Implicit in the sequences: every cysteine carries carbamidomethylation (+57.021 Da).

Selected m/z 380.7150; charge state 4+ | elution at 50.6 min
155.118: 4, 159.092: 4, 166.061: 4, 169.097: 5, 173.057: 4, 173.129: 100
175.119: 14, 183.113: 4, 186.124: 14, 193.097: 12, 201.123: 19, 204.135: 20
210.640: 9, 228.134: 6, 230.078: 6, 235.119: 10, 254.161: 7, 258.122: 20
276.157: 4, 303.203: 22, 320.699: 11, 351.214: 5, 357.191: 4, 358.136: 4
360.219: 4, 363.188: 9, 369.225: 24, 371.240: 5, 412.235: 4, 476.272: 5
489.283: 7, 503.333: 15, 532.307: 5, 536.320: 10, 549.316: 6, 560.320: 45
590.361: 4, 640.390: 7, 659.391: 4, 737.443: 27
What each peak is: 175.119 y1, 228.134 b3, 230.078 internal-DGG, 320.699 y5(2+), 360.219 y6-H2O(2+), 369.225 y6(2+), 503.333 y4, 640.390 y5, 737.443 y6
Best hit: GAVDGGLNVPHSIKR, probability 90%
Formula: C65H110N22O20 | Monoisotopic mass: 1518.8267 Da | Precursor error: +2.8 ppm | Explained intensity: 23% | Taxon: Bombyx mori | Measured neutral mass: 1518.831 Da | Residues the ladder does not order: G1-V3, D4-V9, S12-K14
Further peaks fit a co-eluting peptide: TVAWVGK, charge 2, m/z 380.72; its peaks: 201.123 b2, 204.135 y2, 303.203 y3, 489.283 y4, 560.320 y5, 659.391 y6

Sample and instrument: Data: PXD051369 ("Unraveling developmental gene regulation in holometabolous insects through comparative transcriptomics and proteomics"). Biological source: Bombyx mori. The protease used was trypsin. The instrument was Orbitrap Exploris 480, and the fragmentation method was HCD.